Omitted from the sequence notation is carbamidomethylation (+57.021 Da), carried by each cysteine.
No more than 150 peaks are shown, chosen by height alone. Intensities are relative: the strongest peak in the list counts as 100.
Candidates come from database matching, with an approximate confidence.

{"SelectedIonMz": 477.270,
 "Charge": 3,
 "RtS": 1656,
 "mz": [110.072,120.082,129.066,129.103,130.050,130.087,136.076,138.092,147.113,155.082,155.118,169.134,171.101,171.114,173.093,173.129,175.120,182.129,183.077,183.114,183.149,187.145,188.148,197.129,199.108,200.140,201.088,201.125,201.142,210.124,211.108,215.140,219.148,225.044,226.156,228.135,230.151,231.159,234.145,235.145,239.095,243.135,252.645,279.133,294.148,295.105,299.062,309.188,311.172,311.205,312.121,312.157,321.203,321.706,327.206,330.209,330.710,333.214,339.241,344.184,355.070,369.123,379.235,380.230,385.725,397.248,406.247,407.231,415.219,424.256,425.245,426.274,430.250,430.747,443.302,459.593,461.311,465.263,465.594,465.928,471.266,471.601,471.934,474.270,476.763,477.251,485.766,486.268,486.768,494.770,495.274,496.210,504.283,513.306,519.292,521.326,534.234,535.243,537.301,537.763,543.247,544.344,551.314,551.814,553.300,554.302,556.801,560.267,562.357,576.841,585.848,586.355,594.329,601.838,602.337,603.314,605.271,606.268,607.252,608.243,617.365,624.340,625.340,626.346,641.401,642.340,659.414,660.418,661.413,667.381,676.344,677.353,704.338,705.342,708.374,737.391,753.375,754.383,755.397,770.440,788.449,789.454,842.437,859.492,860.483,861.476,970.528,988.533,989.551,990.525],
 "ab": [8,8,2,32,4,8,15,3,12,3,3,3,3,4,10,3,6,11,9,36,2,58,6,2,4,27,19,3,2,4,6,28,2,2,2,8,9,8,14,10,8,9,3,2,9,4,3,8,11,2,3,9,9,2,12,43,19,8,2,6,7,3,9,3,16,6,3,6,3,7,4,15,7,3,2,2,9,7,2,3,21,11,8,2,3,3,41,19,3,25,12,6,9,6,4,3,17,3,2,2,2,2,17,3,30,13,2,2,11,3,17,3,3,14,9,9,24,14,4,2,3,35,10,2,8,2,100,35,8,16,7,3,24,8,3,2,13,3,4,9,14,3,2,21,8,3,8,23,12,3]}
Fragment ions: 147.113 (y1), 234.145 (y2), 333.214 (y3), 461.311 (y4), 231.159 (y4^2), 562.357 (y5), 659.414 (y6), 330.209 (y6^2), 788.449 (y7), 859.492 (y8), 430.250 (y8^2), 988.533 (y9), 494.770 (y9^2), 551.314 (y10^2), 601.838 (y11^2), 228.135 (b2), 642.340 (b6), 129.103 (y1-18), 130.087 (y1-17), 443.302 (y4-18), 544.344 (y5-18), 641.401 (y6-18), 321.203 (y6-18^2), 770.440 (y7-18), 385.725 (y7-18^2), 970.528 (y9-18), 485.766 (y9-18^2), 210.124 (b2-18), 211.108 (b2-17), 311.172 (b3-18), 312.157 (b3-17), 424.256 (b4-18), 425.245 (b4-17), 553.300 (b5-18), 624.340 (b6-18), 753.375 (b7-18), 200.140 (a2), 471.266 (prec-18^3), 171.114 (int PT-28), 173.093 (int EA-28), 173.129 (int VT-28), 183.077 (int EA-18), 183.114 (int VT-18), 187.145 (int TI-28), 197.129 (int TI-18), 199.108 (int PT), 201.088 (int EA), 201.125 (int VT), 215.140 (int TI), 230.151 (int TK), 243.135 (int IE), 327.206 (int PTK), 344.184 (int TIE), 415.219 (int TIEA), 426.274 (int PTKV), 513.306 (int PTKVS), 188.148 (int TI-28 iso1), 201.142 (a2 iso1), 321.706 (y6-18^2 iso1), 330.710 (y6^2 iso1), 471.601 (prec-18^3 iso1), 471.934 (prec-18^3 iso2), 486.268 (y9-18^2 iso1), 486.768 (y9-18^2 iso2), 495.274 (y9^2 iso1), 551.814 (y10^2 iso1), 554.302 (b5-18 iso1), 602.337 (y11^2 iso1), 625.340 (b6-18 iso1), 626.346 (b6-18 iso2), 660.418 (y6 iso1), 754.383 (b7-18 iso1), 789.454 (y7 iso1)
Peptide matches:
- QVTIEAEPTKVSK | 99%
Mods: none
Calculated mass: 1428.7824 Da
Bonds covered: 11 of 12
Protein: Pregnancy-specific beta-1-glycoprotein 3 (PSG3, Q16557)
Observed mass: 1428.788 Da
Order not fixed by the main ion series: Q1-V2

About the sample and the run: The analysed material came from Homo sapiens. Fragmentation used: HCD.